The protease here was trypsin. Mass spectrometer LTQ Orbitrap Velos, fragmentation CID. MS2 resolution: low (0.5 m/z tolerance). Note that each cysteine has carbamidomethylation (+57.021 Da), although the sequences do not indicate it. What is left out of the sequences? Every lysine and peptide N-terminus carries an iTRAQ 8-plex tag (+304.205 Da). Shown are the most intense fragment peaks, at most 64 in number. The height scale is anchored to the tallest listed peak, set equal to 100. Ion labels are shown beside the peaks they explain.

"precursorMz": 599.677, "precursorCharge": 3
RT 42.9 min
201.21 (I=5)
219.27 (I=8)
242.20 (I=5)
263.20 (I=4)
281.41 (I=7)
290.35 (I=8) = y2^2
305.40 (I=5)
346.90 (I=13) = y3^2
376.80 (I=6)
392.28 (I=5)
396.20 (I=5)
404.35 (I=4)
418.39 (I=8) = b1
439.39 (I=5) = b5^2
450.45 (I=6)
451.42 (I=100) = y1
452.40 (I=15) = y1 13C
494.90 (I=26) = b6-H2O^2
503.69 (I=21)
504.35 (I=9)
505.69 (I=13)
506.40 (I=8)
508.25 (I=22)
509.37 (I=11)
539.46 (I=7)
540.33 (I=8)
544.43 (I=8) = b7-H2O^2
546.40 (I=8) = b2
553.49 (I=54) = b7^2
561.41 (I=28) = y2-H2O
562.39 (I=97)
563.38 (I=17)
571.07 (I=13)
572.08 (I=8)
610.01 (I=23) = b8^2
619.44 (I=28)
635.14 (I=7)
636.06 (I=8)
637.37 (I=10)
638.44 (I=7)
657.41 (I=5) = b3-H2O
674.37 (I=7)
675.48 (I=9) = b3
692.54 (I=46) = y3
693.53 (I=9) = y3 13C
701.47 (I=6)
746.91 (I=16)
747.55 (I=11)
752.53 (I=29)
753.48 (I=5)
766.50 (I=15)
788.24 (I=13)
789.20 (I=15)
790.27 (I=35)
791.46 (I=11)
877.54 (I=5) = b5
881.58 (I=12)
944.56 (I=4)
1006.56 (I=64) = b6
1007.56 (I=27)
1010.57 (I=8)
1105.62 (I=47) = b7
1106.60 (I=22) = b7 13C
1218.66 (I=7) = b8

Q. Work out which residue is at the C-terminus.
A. K (lysine).

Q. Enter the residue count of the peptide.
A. 10 residues long.

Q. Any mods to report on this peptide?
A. No.

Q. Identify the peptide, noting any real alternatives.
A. LQEDSEVLQK (confident, 99%)